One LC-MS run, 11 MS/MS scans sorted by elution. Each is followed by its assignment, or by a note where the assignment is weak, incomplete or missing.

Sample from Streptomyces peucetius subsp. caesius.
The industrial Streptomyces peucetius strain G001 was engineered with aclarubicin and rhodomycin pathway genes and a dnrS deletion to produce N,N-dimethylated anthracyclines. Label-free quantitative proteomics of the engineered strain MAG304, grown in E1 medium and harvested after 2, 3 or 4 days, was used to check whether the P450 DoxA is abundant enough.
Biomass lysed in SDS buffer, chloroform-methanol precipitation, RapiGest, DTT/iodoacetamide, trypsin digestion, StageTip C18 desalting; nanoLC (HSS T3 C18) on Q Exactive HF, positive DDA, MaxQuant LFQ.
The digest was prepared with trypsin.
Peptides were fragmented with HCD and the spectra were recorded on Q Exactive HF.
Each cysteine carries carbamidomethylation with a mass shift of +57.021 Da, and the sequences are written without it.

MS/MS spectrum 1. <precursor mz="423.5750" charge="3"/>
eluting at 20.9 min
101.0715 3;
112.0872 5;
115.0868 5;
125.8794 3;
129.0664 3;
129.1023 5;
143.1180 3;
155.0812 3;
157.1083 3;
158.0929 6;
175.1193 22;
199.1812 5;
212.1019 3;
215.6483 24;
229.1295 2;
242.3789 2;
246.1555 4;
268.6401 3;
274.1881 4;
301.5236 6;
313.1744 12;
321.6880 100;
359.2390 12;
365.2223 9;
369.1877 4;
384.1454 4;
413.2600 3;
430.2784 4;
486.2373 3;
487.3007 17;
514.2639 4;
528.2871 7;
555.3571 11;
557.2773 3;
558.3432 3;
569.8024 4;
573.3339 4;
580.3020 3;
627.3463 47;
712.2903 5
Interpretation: LLREDPDRVR
Confidence in the match: highly likely
Monoisotopic mass: 1267.6997 Da
Intensity explained: 67%
Organism: Streptomyces peucetius
Stretches of unproven order: L1-D5, P6-D7
Matched peaks: 175.12 y1 | 274.19 y2 | 215.65 y3^2 | 321.69 y5^2 | 627.35 b5 | 157.11 y1-H2O | 158.09 y1-NH3 | 413.26 y3-NH3 | 528.29 y4-NH3 | 313.17 y5-NH3^2 | 569.80 y9-NH3^2 | 199.18 a2 | 369.19 internal-PDR | 514.26 internal-LRED | 112.09 R-NH3 immonium
Further peaks fit a co-eluting peptide: TDHGTEAAGALAR/3 at m/z 423.88, with 246.16 y2 | 359.24 y3 | 430.28 y4 | 487.30 y5 | 712.29 b7

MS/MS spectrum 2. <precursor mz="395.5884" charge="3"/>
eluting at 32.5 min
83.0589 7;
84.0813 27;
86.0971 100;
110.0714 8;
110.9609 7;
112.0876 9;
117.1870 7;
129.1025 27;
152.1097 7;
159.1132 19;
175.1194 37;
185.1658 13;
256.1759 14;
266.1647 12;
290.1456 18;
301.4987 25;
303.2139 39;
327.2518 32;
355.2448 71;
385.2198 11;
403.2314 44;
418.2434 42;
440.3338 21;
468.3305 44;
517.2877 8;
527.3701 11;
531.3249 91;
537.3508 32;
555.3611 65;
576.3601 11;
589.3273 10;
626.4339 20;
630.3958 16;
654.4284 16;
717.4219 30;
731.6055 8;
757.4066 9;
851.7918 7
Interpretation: RVVLSVLDRK
Confidence in the match: almost certain
Monoisotopic mass: 1183.7401 Da
Intensity explained: 76%
Organism: Streptomyces peucetius
Stretches of unproven order: R1-V2, R9-K10
Matched peaks: 303.21 y2 | 152.11 y2^2 | 418.24 y3 | 531.32 y4 | 266.16 y4^2 | 630.40 y5 | 717.42 y6 | 256.18 b2 | 355.24 b3 | 468.33 b4 | 555.36 b5 | 654.43 b6 | 129.10 y1-H2O | 537.35 b5-H2O | 327.25 a3 | 440.33 a4 | 527.37 a5 | 626.43 a6 | 385.22 internal-LDR | 84.08 K-NH3 immonium | 86.10 L/I immonium | 112.09 R-NH3 immonium

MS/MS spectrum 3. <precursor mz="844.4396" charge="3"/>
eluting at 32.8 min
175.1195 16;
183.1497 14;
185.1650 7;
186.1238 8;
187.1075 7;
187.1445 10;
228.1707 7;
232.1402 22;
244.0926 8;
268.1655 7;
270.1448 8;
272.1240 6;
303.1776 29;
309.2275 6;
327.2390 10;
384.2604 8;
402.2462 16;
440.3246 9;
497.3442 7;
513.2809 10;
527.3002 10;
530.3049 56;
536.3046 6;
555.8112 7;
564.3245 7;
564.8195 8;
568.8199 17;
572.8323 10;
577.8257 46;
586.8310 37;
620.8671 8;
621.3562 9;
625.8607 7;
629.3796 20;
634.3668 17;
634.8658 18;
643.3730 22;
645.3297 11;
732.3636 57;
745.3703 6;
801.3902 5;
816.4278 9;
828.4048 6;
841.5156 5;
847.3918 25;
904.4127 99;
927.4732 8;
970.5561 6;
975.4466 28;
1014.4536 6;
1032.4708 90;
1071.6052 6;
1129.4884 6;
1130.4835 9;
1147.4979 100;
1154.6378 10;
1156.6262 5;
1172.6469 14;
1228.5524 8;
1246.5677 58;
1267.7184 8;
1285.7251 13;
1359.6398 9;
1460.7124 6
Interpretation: KVVITKDETTIVDGAGDSDQVQGR
Confidence in the match: highly likely
Monoisotopic mass: 2530.2875 Da
Intensity explained: 25%
Organism: Streptomyces peucetius
Stretches of unproven order: K1-V2, T5-G14, A15-G16, D17-Q22
Matched peaks: 175.12 y1 | 232.14 y2 | 904.41 y8 | 1032.47 y10 | 228.17 b2 | 327.24 b3 | 440.32 b4 | 1014.45 y10-H2O | 309.23 b3-H2O | 244.09 internal-DGA | 272.12 internal-VDG

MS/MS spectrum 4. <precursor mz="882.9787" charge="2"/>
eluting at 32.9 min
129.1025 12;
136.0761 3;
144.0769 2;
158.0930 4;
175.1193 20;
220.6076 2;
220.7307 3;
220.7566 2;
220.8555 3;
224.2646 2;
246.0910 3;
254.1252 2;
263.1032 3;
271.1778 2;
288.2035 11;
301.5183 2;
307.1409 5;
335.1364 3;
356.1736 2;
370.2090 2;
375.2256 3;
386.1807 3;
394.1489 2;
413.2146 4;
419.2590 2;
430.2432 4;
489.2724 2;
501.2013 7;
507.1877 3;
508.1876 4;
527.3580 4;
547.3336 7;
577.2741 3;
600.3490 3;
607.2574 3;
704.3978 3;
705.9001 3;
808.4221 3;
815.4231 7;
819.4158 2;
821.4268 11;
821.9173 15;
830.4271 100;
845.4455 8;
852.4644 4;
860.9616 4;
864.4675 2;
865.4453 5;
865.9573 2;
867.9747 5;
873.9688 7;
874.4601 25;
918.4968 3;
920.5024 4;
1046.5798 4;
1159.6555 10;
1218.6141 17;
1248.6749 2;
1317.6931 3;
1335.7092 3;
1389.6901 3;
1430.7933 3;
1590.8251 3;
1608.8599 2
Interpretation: KVYRPFESGLASPTGR
Confidence in the match: highly likely
Monoisotopic mass: 1763.9319 Da
Intensity explained: 28%
Organism: Streptomyces peucetius
Stretches of unproven order: K1-R4, P5-E7, S8-A11, P13-G15
Matched peaks: 175.12 y1 | 430.24 y4 | 845.45 y9 | 1218.61 y12 | 547.33 b4 | 920.50 b7 | 1248.67 b11 | 1335.71 b12 | 1590.83 b15 | 158.09 y1-NH3 | 413.21 y4-NH3 | 1317.69 b12-H2O | 873.97 p-H2O^2 | 874.46 p-NH3^2 | 136.08 Y immonium

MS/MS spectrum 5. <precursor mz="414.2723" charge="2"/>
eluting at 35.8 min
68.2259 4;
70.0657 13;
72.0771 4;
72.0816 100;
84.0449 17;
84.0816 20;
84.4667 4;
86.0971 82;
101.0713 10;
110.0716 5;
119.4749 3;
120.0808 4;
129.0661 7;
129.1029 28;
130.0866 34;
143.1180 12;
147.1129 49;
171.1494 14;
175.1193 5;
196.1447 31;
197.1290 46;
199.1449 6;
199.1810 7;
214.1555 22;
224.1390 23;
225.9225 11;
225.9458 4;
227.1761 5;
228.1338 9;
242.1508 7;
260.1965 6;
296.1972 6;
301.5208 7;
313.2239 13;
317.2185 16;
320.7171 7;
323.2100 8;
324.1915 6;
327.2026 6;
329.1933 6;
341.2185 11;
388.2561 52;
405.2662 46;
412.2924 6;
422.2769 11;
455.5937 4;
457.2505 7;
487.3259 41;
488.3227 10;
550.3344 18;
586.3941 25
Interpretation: QLVVAGIK
Confidence in the match: almost certain
Monoisotopic mass: 826.5276 Da
Intensity explained: 76%
Organism: Streptomyces peucetius
Stretches of unproven order: Q1-L2
Matched peaks: 147.11 y1 | 260.20 y2 | 317.22 y3 | 388.26 y4 | 487.33 y5 | 586.39 y6 | 242.15 b2 | 341.22 b3 | 129.10 y1-H2O | 130.09 y1-NH3 | 224.14 b2-H2O | 323.21 b3-H2O | 324.19 b3-NH3 | 422.28 b4-H2O | 550.33 b6-H2O | 101.07 a1 | 214.16 a2 | 313.22 a3 | 405.27 p-H2O^2 | 129.07 internal-AG | 171.15 internal-VV-CO | 199.14 internal-VV | 228.13 internal-VAG | 327.20 internal-VVAG | 72.08 V immonium | 84.04 Q-NH3 immonium | 84.08 K-NH3 immonium | 86.10 L/I immonium

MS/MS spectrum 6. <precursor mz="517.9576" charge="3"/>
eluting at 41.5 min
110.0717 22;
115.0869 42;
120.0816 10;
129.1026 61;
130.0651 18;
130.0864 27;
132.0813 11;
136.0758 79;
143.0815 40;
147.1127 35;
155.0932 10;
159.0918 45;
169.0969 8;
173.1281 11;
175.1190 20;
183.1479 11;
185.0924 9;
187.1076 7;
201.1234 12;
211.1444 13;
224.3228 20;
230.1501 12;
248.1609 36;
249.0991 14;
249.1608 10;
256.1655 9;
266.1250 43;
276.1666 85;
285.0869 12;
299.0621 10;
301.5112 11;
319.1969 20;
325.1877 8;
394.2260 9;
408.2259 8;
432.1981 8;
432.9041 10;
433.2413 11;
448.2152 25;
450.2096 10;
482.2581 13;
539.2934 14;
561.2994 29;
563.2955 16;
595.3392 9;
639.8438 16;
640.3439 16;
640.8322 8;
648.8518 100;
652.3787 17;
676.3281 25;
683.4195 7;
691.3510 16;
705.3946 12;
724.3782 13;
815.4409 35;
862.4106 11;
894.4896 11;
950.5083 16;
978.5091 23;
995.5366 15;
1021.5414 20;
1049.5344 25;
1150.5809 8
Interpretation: AALPGRVELYYATK
Confidence in the match: highly likely
Monoisotopic mass: 1550.8457 Da
Intensity explained: 44%
Stretches of unproven order: P4-Y10
Matched peaks: 147.11 y1 | 248.16 y2 | 319.20 y3 | 482.26 y4 | 648.85 y11^2 | 432.90 y11^3 | 705.39 y12^2 | 143.08 b2 | 256.17 b3 | 129.10 y1-H2O | 130.09 y1-NH3 | 230.15 y2-H2O | 563.30 y9-NH3^2 | 639.84 y11-H2O^2 | 640.34 y11-NH3^2 | 115.09 a2 | 539.29 internal-PGRVE | 652.38 internal-PGRVEL | 136.08 Y immonium | 433.24 y11^3+i

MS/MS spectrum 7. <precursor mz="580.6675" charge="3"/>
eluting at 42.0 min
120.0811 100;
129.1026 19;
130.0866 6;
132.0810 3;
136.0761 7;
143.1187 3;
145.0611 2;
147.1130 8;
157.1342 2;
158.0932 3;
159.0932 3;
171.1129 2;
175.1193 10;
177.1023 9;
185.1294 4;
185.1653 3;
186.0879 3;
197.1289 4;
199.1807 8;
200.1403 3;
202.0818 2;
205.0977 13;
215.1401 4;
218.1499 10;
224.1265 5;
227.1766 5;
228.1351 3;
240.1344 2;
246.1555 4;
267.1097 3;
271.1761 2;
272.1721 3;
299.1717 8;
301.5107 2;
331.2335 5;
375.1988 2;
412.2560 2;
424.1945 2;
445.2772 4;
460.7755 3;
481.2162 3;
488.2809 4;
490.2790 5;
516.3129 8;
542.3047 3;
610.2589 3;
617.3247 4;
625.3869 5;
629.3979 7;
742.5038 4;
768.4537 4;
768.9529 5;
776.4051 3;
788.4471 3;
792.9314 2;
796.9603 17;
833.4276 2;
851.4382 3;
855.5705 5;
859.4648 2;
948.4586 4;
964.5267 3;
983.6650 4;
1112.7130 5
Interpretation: FGGSAAHEKLLLANLAK
Confidence in the match: almost certain
Monoisotopic mass: 1738.9730 Da
Intensity explained: 72%
Organism: Streptomyces peucetius
Stretches of unproven order: G3-A6
Matched peaks: 147.11 y1 | 218.15 y2 | 331.23 y3 | 445.28 y4 | 516.31 y5 | 629.40 y6 | 855.57 y8 | 983.67 y9 | 1112.71 y10 | 625.39 y11^2 | 768.45 y15^2 | 796.96 y16^2 | 205.10 b2 | 129.10 y1-H2O | 130.09 y1-NH3 | 200.14 y2-H2O | 177.10 a2 | 145.06 internal-GS | 157.13 internal-LA-CO | 158.09 internal-AN-CO | 185.13 internal-LA | 186.09 internal-AN | 199.18 internal-LL-CO | 202.08 internal-GGS | 227.18 internal-LL | 228.14 internal-NL | 267.11 internal-HE | 299.17 internal-LAN | 412.26 internal-LLAN | 120.08 F immonium | 768.95 y15^2+i

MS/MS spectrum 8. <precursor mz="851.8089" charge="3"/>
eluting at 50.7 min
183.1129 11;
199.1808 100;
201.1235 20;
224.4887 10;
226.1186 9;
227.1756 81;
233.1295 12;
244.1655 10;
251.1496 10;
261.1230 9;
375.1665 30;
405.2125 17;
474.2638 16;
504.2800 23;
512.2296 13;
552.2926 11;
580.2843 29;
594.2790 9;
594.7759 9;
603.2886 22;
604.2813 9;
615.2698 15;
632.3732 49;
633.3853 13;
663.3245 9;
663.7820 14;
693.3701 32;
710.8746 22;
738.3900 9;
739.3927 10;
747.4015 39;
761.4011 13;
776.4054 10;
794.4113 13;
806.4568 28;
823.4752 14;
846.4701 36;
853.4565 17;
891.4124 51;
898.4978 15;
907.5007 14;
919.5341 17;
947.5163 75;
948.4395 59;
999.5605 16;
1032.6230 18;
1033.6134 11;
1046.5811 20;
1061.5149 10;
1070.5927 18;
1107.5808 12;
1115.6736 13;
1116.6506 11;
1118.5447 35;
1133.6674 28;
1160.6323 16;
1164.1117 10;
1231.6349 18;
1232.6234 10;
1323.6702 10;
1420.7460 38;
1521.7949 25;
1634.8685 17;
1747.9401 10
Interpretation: LLISGNAHLITPYNVTVDKVTER
Confidence in the match: more likely than not
Close rivals: LLISGNAHIITPYNVTVDKVTER (less likely)
Matched peaks, assuming the first: 405.21 y3 | 504.28 y4 | 632.37 y5 | 747.40 y6 | 846.47 y7 | 947.52 y8 | 474.26 y8^2 | 1046.58 y9 | 1160.63 y10 | 1420.75 y12 | 710.87 y12^2 | 1521.79 y13 | 761.40 y13^2 | 1634.87 y14 | 1747.94 y15 | 1107.58 y20^2 | 1164.11 y21^2 | 227.18 b2 | 806.46 b8 | 919.53 b9 | 1032.62 b10 | 1133.67 b11 | 1115.67 b11-H2O | 1116.65 b11-NH3 | 199.18 a2 | 183.11 internal-IS-H2O | 201.12 internal-IS | 233.13 internal-PY-CO | 251.15 internal-HL | 261.12 internal-PY | 375.17 internal-PYN

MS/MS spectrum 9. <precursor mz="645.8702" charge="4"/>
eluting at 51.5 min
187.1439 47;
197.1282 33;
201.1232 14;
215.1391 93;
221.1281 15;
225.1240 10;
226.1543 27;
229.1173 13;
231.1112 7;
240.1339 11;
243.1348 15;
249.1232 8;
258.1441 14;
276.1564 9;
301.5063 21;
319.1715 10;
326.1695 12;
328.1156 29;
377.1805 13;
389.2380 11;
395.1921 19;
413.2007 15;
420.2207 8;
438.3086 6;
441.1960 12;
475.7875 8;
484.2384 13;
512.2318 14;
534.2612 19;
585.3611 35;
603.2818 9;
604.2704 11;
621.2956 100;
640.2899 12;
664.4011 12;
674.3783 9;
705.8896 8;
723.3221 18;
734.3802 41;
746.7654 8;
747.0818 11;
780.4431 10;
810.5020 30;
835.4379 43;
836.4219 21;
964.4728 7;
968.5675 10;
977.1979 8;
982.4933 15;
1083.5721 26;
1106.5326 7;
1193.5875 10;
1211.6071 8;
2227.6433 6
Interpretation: ELTSLGLKEAKDLVDGTPKPVLEK
Confidence in the match: highly likely
Monoisotopic mass: 2579.4422 Da
Intensity explained: 33%
Organism: Streptomyces peucetius
Stretches of unproven order: E1-L2, T3-K11, D12-D15, P18-K19, P20-V21, E23-K24
Matched peaks: 276.16 y2 | 389.24 y3 | 585.36 y5 | 810.50 y7 | 968.57 y9 | 705.89 y13^2 | 243.13 b2 | 835.44 b16^2 | 258.14 y2-H2O | 475.79 y9-H2O^2 | 225.12 b2-H2O | 326.17 b3-H2O | 413.20 b4-H2O | 215.14 a2 | 664.40 internal-PKPVLE
Further peaks fit a co-eluting peptide: ITPDDLAGATFTISNTGSR/3 at m/z 646.33, with 319.17 y3 | 420.22 y4 | 534.26 y5 | 621.30 y6 | 734.38 y7 | 982.49 y9

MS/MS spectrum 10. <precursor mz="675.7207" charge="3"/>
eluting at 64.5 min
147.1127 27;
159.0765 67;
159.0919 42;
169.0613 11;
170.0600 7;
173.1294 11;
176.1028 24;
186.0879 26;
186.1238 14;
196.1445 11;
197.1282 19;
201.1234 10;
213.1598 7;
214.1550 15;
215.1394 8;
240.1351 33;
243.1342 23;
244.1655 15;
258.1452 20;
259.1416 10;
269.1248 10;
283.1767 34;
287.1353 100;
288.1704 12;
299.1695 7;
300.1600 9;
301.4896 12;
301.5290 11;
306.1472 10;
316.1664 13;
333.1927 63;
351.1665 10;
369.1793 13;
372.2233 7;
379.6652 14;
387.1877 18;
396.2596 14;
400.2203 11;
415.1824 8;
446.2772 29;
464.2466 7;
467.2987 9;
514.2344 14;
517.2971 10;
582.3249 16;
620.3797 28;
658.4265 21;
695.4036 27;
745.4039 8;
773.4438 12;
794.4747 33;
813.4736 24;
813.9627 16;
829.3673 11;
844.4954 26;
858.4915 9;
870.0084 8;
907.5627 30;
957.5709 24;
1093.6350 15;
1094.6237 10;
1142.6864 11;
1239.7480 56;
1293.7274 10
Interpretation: TGQIGSLEPGKLADLVLWK
Confidence in the match: almost certain
Monoisotopic mass: 2024.1306 Da
Intensity explained: 67%
Stretches of unproven order: T1-G2, G5-E8, G10-K11, A13-D14, L15-V16
Matched peaks: 147.11 y1 | 333.19 y2 | 446.28 y3 | 658.43 y5 | 844.50 y7 | 957.57 y8 | 1142.69 y10 | 1239.75 y11 | 620.38 y11^2 | 813.47 y15^2 | 870.01 y16^2 | 159.08 b2 | 287.14 b3 | 400.22 b4 | 316.17 y2-NH3 | 269.12 b3-H2O | 582.32 b12-H2O^2 | 259.14 a3 | 372.22 a4 | 173.13 internal-SL-CO | 186.09 internal-GQ | 186.12 internal-GK | 201.12 internal-SL | 213.16 internal-LV | 215.14 internal-LE-CO | 240.14 internal-IGS-H2O | 243.13 internal-LE | 258.15 internal-IGS | 283.18 internal-PGK | 299.17 internal-GQI | 387.19 internal-GSLE | 396.26 internal-PGKL | 467.30 internal-PGKLA | 159.09 W immonium
Further peaks fit a co-eluting peptide: RGDNAPM[+15.9949]AVIELVEGEIAK/3 at m/z 676.69, with 514.23 b5 | 517.30 y5 | 829.37 b8 | 858.49 y8

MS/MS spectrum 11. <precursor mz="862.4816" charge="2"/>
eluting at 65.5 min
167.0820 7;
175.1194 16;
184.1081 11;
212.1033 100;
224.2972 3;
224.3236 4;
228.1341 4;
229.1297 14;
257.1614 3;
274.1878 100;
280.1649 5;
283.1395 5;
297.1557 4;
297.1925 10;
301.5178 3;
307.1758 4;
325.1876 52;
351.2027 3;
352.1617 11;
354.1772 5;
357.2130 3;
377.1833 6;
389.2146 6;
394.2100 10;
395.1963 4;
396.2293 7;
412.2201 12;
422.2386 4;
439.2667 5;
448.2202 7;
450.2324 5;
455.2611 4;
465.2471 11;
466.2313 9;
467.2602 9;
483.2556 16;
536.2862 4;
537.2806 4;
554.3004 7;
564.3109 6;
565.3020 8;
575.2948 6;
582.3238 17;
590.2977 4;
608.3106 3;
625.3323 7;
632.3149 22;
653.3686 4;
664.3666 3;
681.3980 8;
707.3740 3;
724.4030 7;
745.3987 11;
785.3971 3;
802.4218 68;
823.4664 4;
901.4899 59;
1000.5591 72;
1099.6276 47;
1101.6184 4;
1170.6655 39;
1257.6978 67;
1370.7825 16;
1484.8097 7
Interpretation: AAPNLSAVVVGLGWDVR
Confidence in the match: almost certain
Monoisotopic mass: 1722.9417 Da
Intensity explained: 81%
Stretches of unproven order: A1-N4
Matched peaks: 175.12 y1 | 274.19 y2 | 389.21 y3 | 575.29 y4 | 632.31 y5 | 745.40 y6 | 802.42 y7 | 901.49 y8 | 1000.56 y9 | 1099.63 y10 | 1170.67 y11 | 1257.70 y12 | 1370.78 y13 | 354.18 b4 | 467.26 b5 | 625.33 b7 | 724.40 b8 | 823.47 b9 | 257.16 y2-NH3 | 785.40 y7-NH3 | 450.23 b5-NH3 | 536.29 b6-H2O | 608.31 b7-NH3 | 707.37 b8-NH3 | 439.27 a5 | 184.11 internal-PN-CO | 212.10 internal-PN | 228.13 internal-NL | 283.14 internal-APN | 325.19 internal-PNL | 357.21 internal-SAVV | 412.22 internal-PNLS | 483.26 internal-PNLSA | 582.32 internal-PNLSAV